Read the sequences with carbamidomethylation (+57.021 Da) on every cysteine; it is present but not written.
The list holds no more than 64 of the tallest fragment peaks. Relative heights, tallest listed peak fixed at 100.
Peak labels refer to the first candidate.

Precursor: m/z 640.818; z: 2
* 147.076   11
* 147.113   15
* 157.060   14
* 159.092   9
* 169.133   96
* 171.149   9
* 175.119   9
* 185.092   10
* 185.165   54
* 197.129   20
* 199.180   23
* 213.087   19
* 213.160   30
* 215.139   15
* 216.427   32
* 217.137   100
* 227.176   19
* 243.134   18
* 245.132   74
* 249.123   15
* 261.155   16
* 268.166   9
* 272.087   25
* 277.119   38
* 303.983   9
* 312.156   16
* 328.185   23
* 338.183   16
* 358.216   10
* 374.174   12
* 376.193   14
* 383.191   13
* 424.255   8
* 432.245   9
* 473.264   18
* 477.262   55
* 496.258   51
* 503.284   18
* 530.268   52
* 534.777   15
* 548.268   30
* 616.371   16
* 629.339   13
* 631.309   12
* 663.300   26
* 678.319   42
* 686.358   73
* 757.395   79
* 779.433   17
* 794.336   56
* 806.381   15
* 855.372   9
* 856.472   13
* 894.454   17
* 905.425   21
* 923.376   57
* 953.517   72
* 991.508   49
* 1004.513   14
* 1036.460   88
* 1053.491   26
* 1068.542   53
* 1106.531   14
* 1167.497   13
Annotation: 175.119 is y1, 338.183 is y2, 678.319 is y5, 806.381 is y6, 1004.513 is y8, 277.119 is b2, 376.193 is b3, 1106.531 is b9, 249.123 is a2
Call: FEVVQPQDYR
P(correct): 90%
Modifications: none
Monoisotopic mass: 1279.6197 Da
Explained intensity: 10%
Cleavages seen: 6 of 9
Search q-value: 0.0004
Protein match: Ras and Rab interactor 3 (RIN3, A0AAA9TJ68)
Observed mass: 1279.621 Da
Order not shown by the fragments: F1-E2, P6-D8
Likely co-fragmented peptide: LMIEMDGTENK, charge 2, m/z 640.80; its peaks: 147.113 is y1, 245.132 is b2, 261.155 is y2, 358.216 is b3, 548.268 is y5, 663.300 is y6, 794.336 is y7, 923.376 is y8, 1036.460 is y9, 1167.497 is y10

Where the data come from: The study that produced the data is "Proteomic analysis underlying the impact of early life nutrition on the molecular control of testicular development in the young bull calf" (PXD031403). Taxonomy: Bos taurus. The sample: material: testes parenchyma. enzyme=trypsin. Fragmentation: HCD; instrument: Q Exactive.